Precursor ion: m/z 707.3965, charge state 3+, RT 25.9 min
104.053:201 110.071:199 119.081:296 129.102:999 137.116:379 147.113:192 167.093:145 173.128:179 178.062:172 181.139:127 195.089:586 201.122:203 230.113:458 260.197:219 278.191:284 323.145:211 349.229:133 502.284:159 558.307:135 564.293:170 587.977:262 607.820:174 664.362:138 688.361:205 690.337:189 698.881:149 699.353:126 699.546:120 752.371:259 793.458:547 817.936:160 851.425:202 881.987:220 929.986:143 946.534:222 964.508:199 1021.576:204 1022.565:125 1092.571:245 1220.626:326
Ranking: {"TQKKAEVEGKDLPEHAVLK": "probable, 90%"}
Elemental formula: C93H158N26O30
Precursor mass error: +1.9 ppm
Backbone bonds with an ion: 8 of 18
Taxon: Homo sapiens
Precursor neutral mass: 2119.168 Da
Order not fixed by the main ion series: T1-Q2, A5-K10, P13-V17
Annotated peaks: {"imm. H": 110.07, "y1-H2O": 129.10, "y1": 147.11, "b2": 230.11, "y2": 260.20, "y9-H2O^2": 502.28, "b11^2": 607.82, "b12^2": 664.36, "y7": 793.46, "y15^2": 817.94, "y16^2": 881.99, "y9": 1021.58}

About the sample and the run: Biological source: Homo sapiens. Sample conditions: strain: MCF-7; material: cell lysate; method: SILAC, Q Exactive; silac pair: MCF-7 vs MCF-7 control. The peptides come from proteins digested with trypsin. Ions fragmented via HCD.